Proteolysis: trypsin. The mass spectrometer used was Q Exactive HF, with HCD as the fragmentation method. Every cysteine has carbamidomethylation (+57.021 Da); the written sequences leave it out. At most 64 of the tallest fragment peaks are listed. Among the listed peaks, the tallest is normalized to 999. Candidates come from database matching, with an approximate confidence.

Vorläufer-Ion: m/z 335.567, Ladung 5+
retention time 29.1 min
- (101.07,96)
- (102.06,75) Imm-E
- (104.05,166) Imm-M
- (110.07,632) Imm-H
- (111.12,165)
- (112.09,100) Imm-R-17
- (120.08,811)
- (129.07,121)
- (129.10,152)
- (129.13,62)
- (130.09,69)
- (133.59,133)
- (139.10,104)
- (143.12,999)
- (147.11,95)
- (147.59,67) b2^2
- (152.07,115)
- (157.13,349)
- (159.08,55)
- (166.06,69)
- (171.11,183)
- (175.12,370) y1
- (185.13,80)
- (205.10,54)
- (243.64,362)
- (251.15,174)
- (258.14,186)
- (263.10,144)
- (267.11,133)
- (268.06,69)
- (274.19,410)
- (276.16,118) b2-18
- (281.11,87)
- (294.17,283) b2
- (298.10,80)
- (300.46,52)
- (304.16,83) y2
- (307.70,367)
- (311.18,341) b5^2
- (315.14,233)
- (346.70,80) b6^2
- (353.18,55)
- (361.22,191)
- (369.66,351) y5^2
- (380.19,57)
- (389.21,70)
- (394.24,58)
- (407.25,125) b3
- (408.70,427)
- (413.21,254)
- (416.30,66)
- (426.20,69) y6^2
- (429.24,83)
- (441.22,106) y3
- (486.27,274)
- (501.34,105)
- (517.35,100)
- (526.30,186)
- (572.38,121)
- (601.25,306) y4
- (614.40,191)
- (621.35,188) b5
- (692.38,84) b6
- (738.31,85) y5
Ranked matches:
1) RHIVDAMLHCHER, confident, 99%
Modifications: only the fixed ones | Monoisotopic mass: 1672.8038 Da | Intensity explained: 31% | Bonds covered: 10 of 12 | Observed mass: 1672.799 Da | Order taken from the database: R1-H2, V4-D5